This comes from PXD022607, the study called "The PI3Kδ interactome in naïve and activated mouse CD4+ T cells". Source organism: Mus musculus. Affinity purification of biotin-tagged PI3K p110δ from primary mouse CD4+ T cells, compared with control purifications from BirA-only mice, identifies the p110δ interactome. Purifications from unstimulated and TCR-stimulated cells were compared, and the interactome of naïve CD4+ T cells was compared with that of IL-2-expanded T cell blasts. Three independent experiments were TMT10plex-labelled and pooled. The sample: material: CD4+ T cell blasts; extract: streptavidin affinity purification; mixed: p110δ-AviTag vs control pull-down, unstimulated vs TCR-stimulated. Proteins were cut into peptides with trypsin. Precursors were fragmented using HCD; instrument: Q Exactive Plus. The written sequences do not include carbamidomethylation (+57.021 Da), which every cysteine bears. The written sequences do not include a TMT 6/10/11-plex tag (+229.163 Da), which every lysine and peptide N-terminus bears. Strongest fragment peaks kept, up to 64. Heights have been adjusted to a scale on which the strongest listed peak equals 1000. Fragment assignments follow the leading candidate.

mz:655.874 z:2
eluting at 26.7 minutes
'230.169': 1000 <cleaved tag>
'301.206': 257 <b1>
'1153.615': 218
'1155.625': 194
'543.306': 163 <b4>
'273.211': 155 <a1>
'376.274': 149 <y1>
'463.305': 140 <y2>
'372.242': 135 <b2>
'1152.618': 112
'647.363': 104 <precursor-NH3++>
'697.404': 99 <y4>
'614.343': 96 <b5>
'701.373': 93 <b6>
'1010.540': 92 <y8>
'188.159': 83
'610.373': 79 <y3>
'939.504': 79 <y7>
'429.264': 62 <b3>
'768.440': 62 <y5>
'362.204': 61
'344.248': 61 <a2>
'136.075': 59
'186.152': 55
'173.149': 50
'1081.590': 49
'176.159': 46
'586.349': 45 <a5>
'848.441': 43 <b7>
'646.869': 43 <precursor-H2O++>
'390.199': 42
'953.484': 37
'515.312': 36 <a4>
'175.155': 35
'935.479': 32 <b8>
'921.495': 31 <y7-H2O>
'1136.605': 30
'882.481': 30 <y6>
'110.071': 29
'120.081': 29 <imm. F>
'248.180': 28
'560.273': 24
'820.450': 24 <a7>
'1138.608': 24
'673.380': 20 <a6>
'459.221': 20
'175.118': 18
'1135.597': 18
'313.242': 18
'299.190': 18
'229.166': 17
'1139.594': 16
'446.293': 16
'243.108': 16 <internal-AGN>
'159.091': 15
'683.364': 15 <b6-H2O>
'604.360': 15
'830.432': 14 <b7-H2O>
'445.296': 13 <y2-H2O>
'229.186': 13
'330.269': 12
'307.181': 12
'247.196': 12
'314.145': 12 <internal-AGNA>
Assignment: AAGNASFSK
How sure: 0.99
Mods: only the fixed ones; Molecular formula: C52[13C]8H97N13[15N]2O17; Bond coverage: 8 of 8; Protein: Histone deacetylase complex subunit SAP30 (Sap30, O88574); Neutral mass: 1309.733 Da; Residues whose order the peaks leave open: none